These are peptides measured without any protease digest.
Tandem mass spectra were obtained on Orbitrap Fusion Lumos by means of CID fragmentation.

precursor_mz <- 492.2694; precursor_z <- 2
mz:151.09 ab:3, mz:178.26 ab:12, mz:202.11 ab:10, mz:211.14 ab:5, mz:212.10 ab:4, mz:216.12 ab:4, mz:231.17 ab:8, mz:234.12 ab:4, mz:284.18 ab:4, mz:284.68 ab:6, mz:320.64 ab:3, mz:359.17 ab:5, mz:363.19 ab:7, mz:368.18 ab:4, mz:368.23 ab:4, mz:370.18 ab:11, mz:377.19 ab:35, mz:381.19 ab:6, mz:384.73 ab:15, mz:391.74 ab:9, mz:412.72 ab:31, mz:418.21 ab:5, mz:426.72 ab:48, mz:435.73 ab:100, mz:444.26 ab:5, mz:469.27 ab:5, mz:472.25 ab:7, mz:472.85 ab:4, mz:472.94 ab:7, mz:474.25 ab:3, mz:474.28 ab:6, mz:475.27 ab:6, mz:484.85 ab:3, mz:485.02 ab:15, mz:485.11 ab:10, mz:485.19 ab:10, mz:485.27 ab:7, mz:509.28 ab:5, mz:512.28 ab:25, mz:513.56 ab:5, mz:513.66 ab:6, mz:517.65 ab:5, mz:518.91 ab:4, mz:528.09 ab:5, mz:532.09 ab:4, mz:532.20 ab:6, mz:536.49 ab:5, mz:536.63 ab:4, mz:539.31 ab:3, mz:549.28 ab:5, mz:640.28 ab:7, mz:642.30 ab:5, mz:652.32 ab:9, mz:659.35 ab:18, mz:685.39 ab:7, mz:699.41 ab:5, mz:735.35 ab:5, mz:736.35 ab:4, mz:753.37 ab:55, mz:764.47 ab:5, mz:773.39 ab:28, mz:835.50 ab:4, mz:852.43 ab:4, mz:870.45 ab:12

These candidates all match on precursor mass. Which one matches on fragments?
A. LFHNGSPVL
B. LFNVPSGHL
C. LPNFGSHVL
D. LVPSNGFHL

LPNFGSHVL, option C. Compare the matched b and y ions: 7 for A, 4 for B, 13 for C and 4 for D.

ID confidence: very strong
Ion assignments: 211.14 [b2]; 212.10 [internal-PN]; 231.17 [y2]; 359.17 [internal-PNF]; 368.18 [b7-H2O(2+)]; 368.23 [y3]; 377.19 [b7(2+)]; 381.19 [internal-GSHV]; 418.21 [b8-NH3(2+)]; 426.72 [b8(2+)]; 435.73 [y8(2+)]; 444.26 [a4]; 472.25 [b4]; 512.28 [y5]; 640.28 [internal-PNFGSH]; 659.35 [y6]; 735.35 [b7-H2O]; 736.35 [b7-NH3]; 753.37 [b7]; 773.39 [y7]; 852.43 [b8]; 870.45 [y8]